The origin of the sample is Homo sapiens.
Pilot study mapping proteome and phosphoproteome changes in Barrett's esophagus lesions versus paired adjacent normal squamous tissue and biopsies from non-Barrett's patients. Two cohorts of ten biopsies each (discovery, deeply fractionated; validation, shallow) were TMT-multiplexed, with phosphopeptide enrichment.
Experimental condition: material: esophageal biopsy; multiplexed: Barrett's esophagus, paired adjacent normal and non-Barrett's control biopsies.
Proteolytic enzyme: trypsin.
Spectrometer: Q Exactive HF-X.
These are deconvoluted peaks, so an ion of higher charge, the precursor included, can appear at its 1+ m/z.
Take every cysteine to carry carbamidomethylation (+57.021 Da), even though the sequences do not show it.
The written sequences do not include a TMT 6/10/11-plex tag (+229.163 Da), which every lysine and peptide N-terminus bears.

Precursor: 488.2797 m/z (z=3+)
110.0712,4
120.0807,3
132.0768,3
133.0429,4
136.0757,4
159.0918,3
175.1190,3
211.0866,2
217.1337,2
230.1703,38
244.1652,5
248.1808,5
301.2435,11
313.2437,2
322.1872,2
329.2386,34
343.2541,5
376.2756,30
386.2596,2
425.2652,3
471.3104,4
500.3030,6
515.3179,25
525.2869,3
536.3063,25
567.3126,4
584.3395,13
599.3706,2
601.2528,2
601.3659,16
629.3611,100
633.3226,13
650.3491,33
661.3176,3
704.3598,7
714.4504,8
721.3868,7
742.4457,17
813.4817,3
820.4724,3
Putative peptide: VWNLANCK
Assignment confidence: firm, 99%
Modifications: only the fixed ones; Formula: C60[13C]8H109N15[15N]2O16S; Monoisotopic mass: 1461.8168 Da; Precursor mass error: +0.3 ppm; Bond coverage: 7 of 7; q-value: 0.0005; Protein: Small ribosomal subunit protein RACK1 (RACK1, P63244); Position in protein: 176-183; Taxon: Homo sapiens; Observed mass: 1461.817 Da; Order taken from the database: none
Fragment ions:
- 376.2756: y_1
- 536.3063: y_2
- 650.3491: y_3
- 721.3868: y_4
- 329.2386: b_1
- 515.3179: b_2
- 629.3611: b_3
- 742.4457: b_4
- 813.4817: b_5
- 633.3226: y_3-NH3
- 704.3598: y_4-NH3
- 301.2435: a_1
- 601.3659: a_3
- 714.4504: a_4
- 133.0429: imm. C(cam)
- 159.0918: imm. W
- 230.1703: tag ion